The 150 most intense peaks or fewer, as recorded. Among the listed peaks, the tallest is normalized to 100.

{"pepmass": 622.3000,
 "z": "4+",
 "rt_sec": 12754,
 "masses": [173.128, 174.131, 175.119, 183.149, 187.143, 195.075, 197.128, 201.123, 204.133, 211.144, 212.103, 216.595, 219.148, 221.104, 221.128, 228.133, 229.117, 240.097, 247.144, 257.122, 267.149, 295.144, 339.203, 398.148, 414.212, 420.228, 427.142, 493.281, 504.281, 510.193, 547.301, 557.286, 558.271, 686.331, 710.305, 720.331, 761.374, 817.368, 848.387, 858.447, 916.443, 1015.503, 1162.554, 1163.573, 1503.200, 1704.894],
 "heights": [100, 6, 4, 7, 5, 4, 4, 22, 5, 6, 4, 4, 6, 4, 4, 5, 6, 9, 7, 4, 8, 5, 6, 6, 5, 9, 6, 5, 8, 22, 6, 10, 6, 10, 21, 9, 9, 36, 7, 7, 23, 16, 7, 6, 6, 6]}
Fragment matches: 420.228 y3; 557.286 y4; 686.331 y5; 817.368 y6; 916.443 y7; 1015.503 y8; 201.123 b2; 710.305 b7; 173.128 a2; 183.149 PL-CO internal; 211.144 PL internal; 219.148 FV-CO internal; 229.117 LD internal; 247.144 FV internal; 267.149 FF-CO internal; 295.144 FF internal; 398.148 MEH internal; 427.142 EHC(cam) internal; 493.281 FFVV internal; 174.131 a2 M+1
ID: SLDADHAPLQ(deam)QFFVVMEHC(cam)LK
Posterior probability: 40%
Next best: SLDADHAPLQQ(deam)FFVVMEHC(cam)LK, 40%; SLDADHAPLQQFFVVMEHC(cam)LK at M+1, 10%
Source protein: RUN and FYVE domain-containing protein 1 (RUFY1, Q96T51); Organism: Homo sapiens

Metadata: Origin (species): Homo sapiens. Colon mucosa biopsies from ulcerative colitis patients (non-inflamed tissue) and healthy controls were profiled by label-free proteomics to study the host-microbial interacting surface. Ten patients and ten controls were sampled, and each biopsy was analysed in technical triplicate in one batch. Digestion protease: trypsin. Ion dissociation was performed by HCD.